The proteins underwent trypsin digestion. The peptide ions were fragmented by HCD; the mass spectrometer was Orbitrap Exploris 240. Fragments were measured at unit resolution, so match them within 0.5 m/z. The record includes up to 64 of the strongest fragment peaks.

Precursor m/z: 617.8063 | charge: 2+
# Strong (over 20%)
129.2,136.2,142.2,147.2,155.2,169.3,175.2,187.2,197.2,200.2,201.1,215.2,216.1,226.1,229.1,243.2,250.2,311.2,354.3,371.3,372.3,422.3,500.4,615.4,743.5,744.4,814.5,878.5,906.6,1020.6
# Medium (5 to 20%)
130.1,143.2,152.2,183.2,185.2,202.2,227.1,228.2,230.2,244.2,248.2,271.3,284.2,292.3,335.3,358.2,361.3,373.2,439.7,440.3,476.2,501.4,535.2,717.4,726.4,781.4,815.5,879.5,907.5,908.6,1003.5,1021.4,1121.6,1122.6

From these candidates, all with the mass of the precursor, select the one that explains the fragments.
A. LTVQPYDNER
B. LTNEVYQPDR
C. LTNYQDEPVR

C. Matched b and y ions by option: 4 for A, 5 for B and 10 for C.

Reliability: firm, 99%
Fragment annotation: {"175.2": "y1", "371.3": "y3", "500.4": "y4", "615.4": "y5", "743.5": "y6", "906.6": "y7", "1020.6": "y8", "1121.6": "y9", "215.2": "b2", "354.3": "y3-NH3", "1003.5": "y8-NH3", "197.2": "b2-H2O", "311.2": "b3-H2O", "717.4": "b6-H2O", "187.2": "a2", "136.2": "Y immonium", "501.4": "y4 iso1", "744.4": "y6 iso1", "907.5": "y7 iso1"}